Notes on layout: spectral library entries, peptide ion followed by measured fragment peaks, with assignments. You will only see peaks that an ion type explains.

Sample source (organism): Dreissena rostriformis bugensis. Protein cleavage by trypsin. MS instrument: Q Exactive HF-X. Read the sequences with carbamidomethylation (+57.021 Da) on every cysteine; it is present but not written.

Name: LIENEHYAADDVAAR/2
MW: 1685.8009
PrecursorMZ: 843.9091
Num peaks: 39
110.072 239 imm. H
175.119 390 y1
199.181 452 a2
226.083 86 int. EN-H2O
227.175 276 b2
229.130 51 y2-NH3
244.093 139 int. EN
301.130 89 int. HY
317.193 90 y3
356.220 73 b3
373.135 118 int. ENE
381.151 101 int. NEH
416.261 533 y4
510.192 68 int. ENEH
531.289 395 y5
544.759 298 y10++
599.306 132 b5
646.313 188 y6
666.303 105 y12++
708.362 144 a6
717.351 324 y7
721.821 140 y13-H2O++
722.316 165 y13-NH3++
730.823 257 y13++
736.367 217 b6
787.364 103 y14++
787.867 114 y14++ isotope
788.387 942 y8
834.904 89 precursor-H2O++
835.399 222 precursor-NH3++
871.432 60 a7
899.429 106 b7
951.453 999 y9
970.461 65 b8
1088.511 509 y10
1217.550 151 y11
1271.551 73 b11
1331.594 107 y12
1460.639 123 y13
Estimated probability: 0.99

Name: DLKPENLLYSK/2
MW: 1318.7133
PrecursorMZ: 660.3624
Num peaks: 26
102.056 32 imm. E
129.102 999 y1-H2O
130.086 44 y1-NH3
136.076 153 imm. Y
147.113 105 y1
201.123 179 a2
216.135 29 y2-H2O
229.119 46 b2
234.146 127 y2
339.203 23 b3-H2O
341.147 87 int. PEN
341.219 23 int. NLL
397.209 84 y3
454.230 104 int. PENL
482.259 40 y8++
510.293 57 y4
537.798 31 y9-NH3++
546.307 78 y9++
567.314 73 int. PENLL
730.378 42 int. PENLLY
737.419 32 y6
810.438 23 b7
866.457 41 y7
945.505 32 y8-H2O
963.515 416 y8
1091.611 31 y9
Estimated probability: 0.99

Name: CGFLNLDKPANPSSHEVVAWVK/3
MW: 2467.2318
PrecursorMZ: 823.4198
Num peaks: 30
110.071 247 imm. H
120.081 344 imm. F
129.102 552 y1-H2O
130.086 203 y1-NH3
133.042 110 a1
147.113 433 y1
159.091 293 imm. W
185.092 100 int. PS
201.123 273 int. LD-CO
218.059 396 b2
228.134 259 int. LN
229.118 246 int. LD
244.129 137 int. DK
246.182 190 y2
337.133 149 a3
365.127 999 b3
399.222 217 int. EVVA
432.260 139 y3
503.296 150 y4
575.223 118 b5-NH3
688.313 106 b6-NH3
760.891 219 y14++
884.414 159 b16++
933.937 112 b17++
967.551 98 y8
996.017 123 y18++
1018.986 111 b19++
1019.492 185 b19++ isotope
1238.637 300 y11
1520.755 114 y14
Estimated probability: 0.99

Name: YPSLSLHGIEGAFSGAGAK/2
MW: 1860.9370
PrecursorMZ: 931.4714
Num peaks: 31
102.054 127 imm. E
110.071 347 imm. H
120.080 267 imm. F
129.102 678 y1-H2O
130.086 291 y1-NH3
136.076 662 imm. Y
147.112 363 y1
185.091 130 int. PS
201.122 145 y2-NH3
233.128 283 a2
251.151 130 int. LH
261.124 153 b2
275.171 329 y3
330.141 209 b3-H2O
346.208 243 y4
403.229 203 y5
490.259 298 y6
548.269 213 b5
601.298 159 y13++
601.798 160 y13++ isotope
637.326 195 y7
765.382 450 y9
770.417 285 a7
798.414 296 b7
849.941 248 y18++
894.429 429 y10
922.454 150 precursor-H2O++
1064.535 999 y12
1201.590 822 y13
1225.603 169 b12
1401.702 240 y15
Estimated probability: 0.99

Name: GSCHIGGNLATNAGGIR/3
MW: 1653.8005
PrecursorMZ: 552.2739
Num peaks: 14
110.072 819 imm. H
175.119 806 y1
402.247 527 y4
442.149 189 b4
473.284 419 y5
527.239 197 a5
555.237 237 b5
587.328 575 y6
688.374 999 y7
741.394 210 y8-H2O
759.412 357 y8
783.322 649 b8
790.393 188 y16-H2O++
896.401 229 b9
Estimated probability: 0.99